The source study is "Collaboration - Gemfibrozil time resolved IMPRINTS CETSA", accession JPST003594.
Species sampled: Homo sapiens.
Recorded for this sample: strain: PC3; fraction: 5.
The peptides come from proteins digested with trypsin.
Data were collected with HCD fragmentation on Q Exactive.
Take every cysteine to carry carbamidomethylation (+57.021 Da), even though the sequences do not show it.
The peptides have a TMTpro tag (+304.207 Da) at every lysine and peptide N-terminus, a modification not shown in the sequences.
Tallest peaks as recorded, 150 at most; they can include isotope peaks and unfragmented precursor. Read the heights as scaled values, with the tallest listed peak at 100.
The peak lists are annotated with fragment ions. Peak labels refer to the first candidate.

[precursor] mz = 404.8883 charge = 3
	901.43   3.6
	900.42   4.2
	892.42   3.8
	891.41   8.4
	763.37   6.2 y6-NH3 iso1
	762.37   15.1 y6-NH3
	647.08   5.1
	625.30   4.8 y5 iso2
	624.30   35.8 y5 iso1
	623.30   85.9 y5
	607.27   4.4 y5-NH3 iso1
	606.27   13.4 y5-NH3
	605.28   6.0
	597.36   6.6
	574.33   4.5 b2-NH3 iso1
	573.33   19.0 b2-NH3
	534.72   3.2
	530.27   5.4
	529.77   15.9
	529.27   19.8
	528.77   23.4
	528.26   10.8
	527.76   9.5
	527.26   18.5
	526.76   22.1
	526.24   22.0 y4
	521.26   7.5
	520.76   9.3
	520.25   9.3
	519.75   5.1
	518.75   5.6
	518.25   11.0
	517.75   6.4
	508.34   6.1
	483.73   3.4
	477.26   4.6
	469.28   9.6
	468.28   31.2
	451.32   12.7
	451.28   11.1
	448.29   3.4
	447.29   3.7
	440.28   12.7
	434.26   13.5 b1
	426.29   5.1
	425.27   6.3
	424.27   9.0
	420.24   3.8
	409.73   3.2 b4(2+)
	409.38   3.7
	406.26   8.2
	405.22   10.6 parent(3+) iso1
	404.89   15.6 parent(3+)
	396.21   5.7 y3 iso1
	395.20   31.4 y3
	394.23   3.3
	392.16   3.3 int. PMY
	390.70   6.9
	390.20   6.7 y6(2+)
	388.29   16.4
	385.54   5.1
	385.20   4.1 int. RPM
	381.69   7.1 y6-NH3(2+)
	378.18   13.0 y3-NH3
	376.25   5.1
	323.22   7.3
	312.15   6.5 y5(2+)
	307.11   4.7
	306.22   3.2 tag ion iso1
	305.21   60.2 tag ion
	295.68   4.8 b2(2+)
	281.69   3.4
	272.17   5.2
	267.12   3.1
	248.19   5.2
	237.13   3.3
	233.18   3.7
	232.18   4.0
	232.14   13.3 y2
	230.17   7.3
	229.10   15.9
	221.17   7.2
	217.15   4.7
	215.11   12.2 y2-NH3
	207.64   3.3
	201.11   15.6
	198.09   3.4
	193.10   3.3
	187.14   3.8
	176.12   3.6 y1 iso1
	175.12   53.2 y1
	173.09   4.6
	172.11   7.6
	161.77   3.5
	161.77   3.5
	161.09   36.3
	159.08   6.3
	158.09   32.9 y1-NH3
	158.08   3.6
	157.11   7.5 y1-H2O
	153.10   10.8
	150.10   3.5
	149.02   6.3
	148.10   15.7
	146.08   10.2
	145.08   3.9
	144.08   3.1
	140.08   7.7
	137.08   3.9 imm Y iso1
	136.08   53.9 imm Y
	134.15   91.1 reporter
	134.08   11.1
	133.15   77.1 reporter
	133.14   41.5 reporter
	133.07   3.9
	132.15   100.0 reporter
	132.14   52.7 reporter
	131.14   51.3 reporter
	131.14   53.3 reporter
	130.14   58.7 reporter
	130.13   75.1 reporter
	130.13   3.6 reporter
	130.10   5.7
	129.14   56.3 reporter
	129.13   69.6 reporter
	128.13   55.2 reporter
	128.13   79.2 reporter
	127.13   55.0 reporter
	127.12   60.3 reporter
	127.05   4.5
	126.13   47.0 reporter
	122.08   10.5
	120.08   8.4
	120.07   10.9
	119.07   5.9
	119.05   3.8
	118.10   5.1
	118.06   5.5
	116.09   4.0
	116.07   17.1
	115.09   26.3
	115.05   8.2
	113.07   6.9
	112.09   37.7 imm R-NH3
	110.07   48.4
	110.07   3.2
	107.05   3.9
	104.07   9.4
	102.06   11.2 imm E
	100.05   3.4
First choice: ERPMYGR
Reliability: very high, 99%
Chemical formula: C46[13C]7H86N14[15N]2O14S | Error: +2.1 ppm | Share of listed intensity explained: 67% | Bond coverage: 6 of 6 | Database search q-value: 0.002 | Protein: Emerin (EMD, P50402) | Taxon: Homo sapiens | Order not fixed by the main ion series: none